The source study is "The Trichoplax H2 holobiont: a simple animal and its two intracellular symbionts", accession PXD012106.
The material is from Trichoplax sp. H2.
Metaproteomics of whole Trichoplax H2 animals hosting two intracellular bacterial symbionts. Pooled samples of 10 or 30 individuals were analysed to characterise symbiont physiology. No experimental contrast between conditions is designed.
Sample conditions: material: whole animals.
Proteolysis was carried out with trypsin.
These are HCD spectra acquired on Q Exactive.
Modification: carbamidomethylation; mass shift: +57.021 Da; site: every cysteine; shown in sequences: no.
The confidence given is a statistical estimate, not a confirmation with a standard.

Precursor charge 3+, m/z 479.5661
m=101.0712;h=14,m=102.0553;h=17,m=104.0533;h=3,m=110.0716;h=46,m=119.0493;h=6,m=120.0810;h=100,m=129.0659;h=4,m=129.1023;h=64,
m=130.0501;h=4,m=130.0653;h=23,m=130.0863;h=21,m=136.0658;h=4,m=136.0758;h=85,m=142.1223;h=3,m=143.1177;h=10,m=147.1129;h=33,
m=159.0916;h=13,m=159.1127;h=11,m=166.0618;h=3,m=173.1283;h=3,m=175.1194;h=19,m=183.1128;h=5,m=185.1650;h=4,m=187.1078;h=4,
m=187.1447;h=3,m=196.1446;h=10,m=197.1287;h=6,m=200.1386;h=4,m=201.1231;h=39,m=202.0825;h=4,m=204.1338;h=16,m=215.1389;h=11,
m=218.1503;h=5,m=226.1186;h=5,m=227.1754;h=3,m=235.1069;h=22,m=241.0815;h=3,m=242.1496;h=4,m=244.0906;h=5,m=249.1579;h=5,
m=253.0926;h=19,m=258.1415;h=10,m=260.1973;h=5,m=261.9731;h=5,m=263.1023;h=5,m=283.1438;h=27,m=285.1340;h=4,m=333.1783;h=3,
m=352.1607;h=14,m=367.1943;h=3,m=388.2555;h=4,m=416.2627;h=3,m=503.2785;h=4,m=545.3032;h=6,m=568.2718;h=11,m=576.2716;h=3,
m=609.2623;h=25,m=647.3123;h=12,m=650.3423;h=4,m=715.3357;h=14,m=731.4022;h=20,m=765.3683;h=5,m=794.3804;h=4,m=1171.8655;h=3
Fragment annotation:
101.0712  immonium Q
102.0553  immonium E
110.0716  immonium H
120.0810  immonium F
129.1023  y1-H2O
130.0863  y1-NH3
136.0758  immonium Y
147.1129  y1
187.1078  y2-NH3
202.0825  internal SN
204.1338  y2
235.1069  internal FS
253.0926  b2
352.1607  b3
367.1943  y3
568.2718  y5
609.2623  b5
715.3357  y6
Hits:
1) DHVQEIFSNYGK [secure, 99%]
Elemental formula: C64H93N17O21 | Theoretical neutral mass: 1435.6732 Da | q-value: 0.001 | Measured neutral mass: 1435.676 Da